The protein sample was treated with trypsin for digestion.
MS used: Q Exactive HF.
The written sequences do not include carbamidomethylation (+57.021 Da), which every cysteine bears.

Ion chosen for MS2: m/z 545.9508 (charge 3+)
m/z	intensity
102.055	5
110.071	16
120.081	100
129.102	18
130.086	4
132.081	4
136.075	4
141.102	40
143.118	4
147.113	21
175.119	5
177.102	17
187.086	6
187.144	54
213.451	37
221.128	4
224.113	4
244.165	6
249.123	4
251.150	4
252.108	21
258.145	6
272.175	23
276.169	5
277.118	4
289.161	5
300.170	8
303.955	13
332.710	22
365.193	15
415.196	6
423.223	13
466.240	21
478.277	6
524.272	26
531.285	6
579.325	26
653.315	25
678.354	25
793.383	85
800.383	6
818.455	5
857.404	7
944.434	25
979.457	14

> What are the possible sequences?
TLNHLISGFETFEK
Confidence: confident

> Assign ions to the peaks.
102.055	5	imm. E
110.071	16	imm. H
120.081	100	imm. F
129.102	18	y1-H2O
130.086	4	y1-NH3
132.081	4	?
136.075	4	?
141.102	40	?
143.118	4	?
147.113	21	y1
175.119	5	?
177.102	17	?
187.086	6	?
187.144	54	a2
213.451	37	?
221.128	4	int. TF-CO
224.113	4	int. NH-CO
244.165	6	?
249.123	4	int. TF
251.150	4	int. HL
252.108	21	int. NH
258.145	6	y2-H2O
272.175	23	?
276.169	5	?
277.118	4	int. FE
289.161	5	?
300.170	8	?
303.955	13	?
332.710	22	?
365.193	15	int. LNH
415.196	6	?
423.223	13	y3
466.240	21	b4
478.277	6	int. LNHL
524.272	26	y4
531.285	6	?
579.325	26	b5
653.315	25	y5
678.354	25	?
793.383	85	?
800.383	6	y6
818.455	5	b8-H2O
857.404	7	y7
944.434	25	y8
979.457	14	?
Looks chimeric with: LWDFIENR (2+), giving 175.119 is y1, 289.161 is y2, 300.170 is b2, 415.196 is b3, 531.285 is y4, 678.354 is y5, 793.383 is y6, 979.457 is y7